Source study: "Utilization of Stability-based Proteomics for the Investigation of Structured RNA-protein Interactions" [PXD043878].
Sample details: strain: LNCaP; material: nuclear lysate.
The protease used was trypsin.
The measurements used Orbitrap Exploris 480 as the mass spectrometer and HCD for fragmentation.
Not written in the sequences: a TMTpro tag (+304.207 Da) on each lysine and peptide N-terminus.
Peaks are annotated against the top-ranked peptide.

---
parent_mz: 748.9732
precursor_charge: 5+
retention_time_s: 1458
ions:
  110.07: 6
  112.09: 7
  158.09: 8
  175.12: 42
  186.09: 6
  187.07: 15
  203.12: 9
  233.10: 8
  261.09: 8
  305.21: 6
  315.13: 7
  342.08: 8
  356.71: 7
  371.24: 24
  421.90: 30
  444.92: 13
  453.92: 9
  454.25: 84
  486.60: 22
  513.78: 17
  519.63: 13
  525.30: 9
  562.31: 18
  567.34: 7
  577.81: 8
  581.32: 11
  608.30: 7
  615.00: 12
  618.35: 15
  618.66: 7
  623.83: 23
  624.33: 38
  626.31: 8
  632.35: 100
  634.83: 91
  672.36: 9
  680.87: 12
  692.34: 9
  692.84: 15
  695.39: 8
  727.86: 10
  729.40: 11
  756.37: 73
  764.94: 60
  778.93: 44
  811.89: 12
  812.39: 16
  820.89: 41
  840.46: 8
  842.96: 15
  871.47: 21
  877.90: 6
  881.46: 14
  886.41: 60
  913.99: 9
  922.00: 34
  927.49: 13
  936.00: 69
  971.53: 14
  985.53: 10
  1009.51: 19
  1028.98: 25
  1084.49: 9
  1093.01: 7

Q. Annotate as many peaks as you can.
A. 175.12 -> y1 +R; 371.24 -> y3 +PV; 356.71 -> y6^2+ +QGR; 513.78 -> y10^2+; 577.81 -> y11^2+ +Q; 634.83 -> y12^2+ +N; 692.34 -> y13^2+ +D; 727.86 -> y14^2+ +A; 756.37 -> y15^2+ +G; 820.89 -> y16^2+ +E; 886.41 -> y17^2+ +M; 1028.98 -> y20^2+ +GEV; 1093.01 -> y21^2+ +Q; 632.35 -> b8^2+; 421.90 -> b8^3+; 680.87 -> b9^2+ +P; 454.25 -> b9^3+; 729.40 -> b10^2+ +P; 486.60 -> b10^3+; 778.93 -> b11^2+ +V; 519.63 -> b11^3+; 842.96 -> b12^2+ +Q; 562.31 -> b12^3+; 871.47 -> b13^2+ +G; 581.32 -> b13^3+; 936.00 -> b14^2+ +E; 624.33 -> b14^3+; 985.53 -> b15^2+ +V; 158.09 -> y1-NH3; 567.34 -> y5-NH3; 695.39 -> y6-NH3; 881.46 -> y8-NH3; 1009.51 -> y10-NH3; 626.31 -> y12-NH3^2+; 811.89 -> y16-H2O^2+; 877.90 -> y17-NH3^2+; 1084.49 -> y21-NH3^2+; 623.83 -> b8-NH3^2+; 672.36 -> b9-NH3^2+; 927.49 -> b14-NH3^2+; 186.09 -> int QG; 187.07 -> int GE; 233.10 -> int ME-CO; 261.09 -> int ME; 315.13 -> int QGE; 608.30 -> int PPVQGE; 112.09 -> imm R-NH3; 305.21 -> whole tag; 692.84 -> y13^2+ 13C; 812.39 -> y16-H2O^2+ 13C

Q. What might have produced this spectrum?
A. GRRPQYSNPPVQGEVMEGADNQGAGEQGRPVR (confidence 0.99)